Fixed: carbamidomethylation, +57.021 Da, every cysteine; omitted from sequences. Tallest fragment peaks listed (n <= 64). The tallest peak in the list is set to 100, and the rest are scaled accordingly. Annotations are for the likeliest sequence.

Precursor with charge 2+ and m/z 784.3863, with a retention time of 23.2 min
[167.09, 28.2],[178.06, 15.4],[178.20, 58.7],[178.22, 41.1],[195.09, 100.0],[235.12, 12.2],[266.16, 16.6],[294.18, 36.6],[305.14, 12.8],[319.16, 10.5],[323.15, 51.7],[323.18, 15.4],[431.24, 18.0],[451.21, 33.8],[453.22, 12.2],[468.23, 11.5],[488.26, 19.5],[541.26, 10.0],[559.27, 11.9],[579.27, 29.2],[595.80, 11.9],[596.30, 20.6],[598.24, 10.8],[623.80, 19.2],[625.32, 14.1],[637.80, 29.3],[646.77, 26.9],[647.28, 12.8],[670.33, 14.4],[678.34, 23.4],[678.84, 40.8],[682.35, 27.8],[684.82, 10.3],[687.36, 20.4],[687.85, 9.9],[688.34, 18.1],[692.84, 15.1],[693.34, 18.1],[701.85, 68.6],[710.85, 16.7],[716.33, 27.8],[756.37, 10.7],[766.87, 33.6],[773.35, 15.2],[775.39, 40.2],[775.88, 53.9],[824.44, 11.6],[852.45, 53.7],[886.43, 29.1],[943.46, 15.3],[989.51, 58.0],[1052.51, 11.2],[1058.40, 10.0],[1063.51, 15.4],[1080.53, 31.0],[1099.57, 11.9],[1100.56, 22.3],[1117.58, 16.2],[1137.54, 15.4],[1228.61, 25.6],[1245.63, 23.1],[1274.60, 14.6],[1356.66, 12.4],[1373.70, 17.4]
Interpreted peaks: 294.18: y2; 431.24: y3; 488.26: y4; 625.32: y5; 682.35: y6; 852.45: y8; 989.51: y9; 1117.58: y10; 1245.63: y11; 1373.70: y12; 195.09: b2; 323.15: b3; 451.21: b4; 579.27: b5; 716.33: b6; 773.35: b7; 886.43: b8; 943.46: b9; 1080.53: b10; 1137.54: b11; 1274.60: b12; 637.80: b12^2; 701.85: b13^2; 1100.56: y10-NH3; 1228.61: y11-NH3; 1356.66: y12-NH3; 678.84: y12-NH3^2; 305.14: b3-H2O; 692.84: b13-H2O^2; 693.34: b13-NH3^2; 167.09: a2; 775.39: prec-H2O^2; 775.88: prec-NH3^2; 266.16: int. HK; 323.18: int. GHK
Peptide call: GHQQQHGLGHGHKF, probability 99%
PTMs: none
Theoretical neutral mass: 1566.7552 Da
Precursor mass error: +1.8 ppm
Bonds covered: 12 of 13
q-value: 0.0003
Source protein: Cystatin kininogen-type domain-containing protein (KNG1, G7MK69)
Residues: 464-477
Specificity: one end was not made by the enzyme

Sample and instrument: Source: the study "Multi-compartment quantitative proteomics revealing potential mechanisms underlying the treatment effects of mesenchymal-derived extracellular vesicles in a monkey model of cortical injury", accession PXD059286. Sample: Macaca mulatta. The sample: material: depleted plasma; health: cortical injury of primary motor cortex; time: 14 days after injury (before second infusion). Digestion protease: trypsin. Fragmentation was carried out by HCD, with Orbitrap Fusion Lumos as the instrument.